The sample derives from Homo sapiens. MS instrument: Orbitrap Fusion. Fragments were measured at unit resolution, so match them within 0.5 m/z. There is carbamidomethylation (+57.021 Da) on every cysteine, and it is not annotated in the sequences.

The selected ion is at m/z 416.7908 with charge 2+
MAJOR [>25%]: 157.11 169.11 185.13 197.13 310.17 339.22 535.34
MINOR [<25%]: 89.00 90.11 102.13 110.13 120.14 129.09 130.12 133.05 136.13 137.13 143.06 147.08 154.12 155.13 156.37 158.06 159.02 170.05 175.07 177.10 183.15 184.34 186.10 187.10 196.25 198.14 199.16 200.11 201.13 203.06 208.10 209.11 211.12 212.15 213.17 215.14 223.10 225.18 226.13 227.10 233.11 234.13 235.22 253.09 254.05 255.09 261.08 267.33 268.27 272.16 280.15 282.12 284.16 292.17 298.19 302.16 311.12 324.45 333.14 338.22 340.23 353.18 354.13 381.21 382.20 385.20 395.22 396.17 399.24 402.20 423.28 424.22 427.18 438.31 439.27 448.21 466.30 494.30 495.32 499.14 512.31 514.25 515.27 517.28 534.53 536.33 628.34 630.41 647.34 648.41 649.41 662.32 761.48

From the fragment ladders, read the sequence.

Precursor m/z = 416.7908, charge = 2+, neutral mass = 831.567 Da.

y series, C-terminal end first, starting from the mass of water plus a proton (19.018):
y ion 155.13: +136.11 = an unread stretch
y ion 226.13: +71.00 = A
y ion 339.22: +113.09 = L/I
y ion 438.31: +99.09 = V
y ion 535.34: +97.03 = P
y ion 648.41: +113.07 = L/I
From the last y ion to the whole peptide (MH+): 184.16 = a gap consistent with A + L/I, or P + S

b ladder as read from the N-terminus, with a proton (1.007) as the base:
b2 185.13: +184.12 = a gap consistent with A + L/I, or P + S
b3 298.19: +113.06 = L/I
b4 395.22: +97.03 = P
b5 494.30: +99.08 = V
Taking water and the last b ion from MH+ leaves 320.26 = tentatively C(+57.02) + C(+57.02)

That gives <184.12>LPVLA<136.11>; these steps do not settle the rest. Any L could be I.

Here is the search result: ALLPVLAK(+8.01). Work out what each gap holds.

184.12: AL, 184.121 by calculation
136.11: K(+8.01), 136.109 by calculation
Calculated mass 831.567 Da; observed 831.567 Da.

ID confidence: 99%
Peak labels:
m/z 157.11: a(2)
m/z 185.13: b(2)
m/z 535.34: y(5)
m/z 339.22: y(3)
m/z 226.13: y(2)
m/z 268.27: y(5)^2
m/z 155.13: y(1)
m/z 137.13: y(1)-H2O
m/z 648.41: y(6)
m/z 381.21: y(7)^2
m/z 438.31: y(4)
m/z 536.33: y(5) M+1
m/z 649.41: y(6) M+1
m/z 395.22: b(4)
m/z 208.10: y(2)-H2O
m/z 494.30: b(5)
m/z 298.19: b(3)
m/z 466.30: a(5)
m/z 439.27: y(4) M+1
m/z 396.17: b(4) M+1